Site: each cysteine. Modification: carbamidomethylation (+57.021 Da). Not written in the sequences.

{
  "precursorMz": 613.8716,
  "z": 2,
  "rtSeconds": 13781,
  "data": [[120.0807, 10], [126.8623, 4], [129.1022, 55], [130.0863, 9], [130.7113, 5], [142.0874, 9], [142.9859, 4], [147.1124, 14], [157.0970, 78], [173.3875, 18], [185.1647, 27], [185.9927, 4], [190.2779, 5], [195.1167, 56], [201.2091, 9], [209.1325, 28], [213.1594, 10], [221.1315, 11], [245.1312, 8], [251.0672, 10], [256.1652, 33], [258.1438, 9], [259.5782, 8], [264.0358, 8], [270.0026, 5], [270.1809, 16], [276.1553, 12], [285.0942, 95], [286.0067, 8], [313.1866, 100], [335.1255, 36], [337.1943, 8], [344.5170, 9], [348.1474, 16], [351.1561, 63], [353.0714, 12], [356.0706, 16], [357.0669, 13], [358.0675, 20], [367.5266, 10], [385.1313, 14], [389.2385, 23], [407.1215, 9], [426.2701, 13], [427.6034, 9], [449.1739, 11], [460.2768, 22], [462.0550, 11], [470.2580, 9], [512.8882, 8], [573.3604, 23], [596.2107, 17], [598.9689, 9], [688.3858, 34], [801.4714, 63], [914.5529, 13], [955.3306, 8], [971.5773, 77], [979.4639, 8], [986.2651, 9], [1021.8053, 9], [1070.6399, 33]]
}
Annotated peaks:
y1: 147.1124
y2: 276.1553
y3: 389.2385
y4: 460.2768
y5: 573.3604
y6: 688.3858
y7: 801.4714
y8: 914.5529
y9: 971.5773
y10: 1070.6399
b1: 157.0970
b2: 256.1652
b3: 313.1866
b4: 426.2701
y1-NH3: 130.0863
y2-H2O: 258.1438
a1: 129.1022
internal VGL: 270.1809
Proposed peptides:
#1 [Carbamyl]-LVGLLDLALEK	90%
PTMs: carbamylation on the N-terminus
Formula: C56H99N13O17
Mass error: +0.4 ppm
Share of listed intensity explained: 48%
Cleavages seen: 10 of 10
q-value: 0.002
Precursor neutral mass: 1225.729 Da
Order not fixed by the main ion series: none

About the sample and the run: Recorded for this sample: organism: human gut microbiota; material: fecal microbes (stool). The protease here was trypsin. Setup: Orbitrap Fusion, HCD.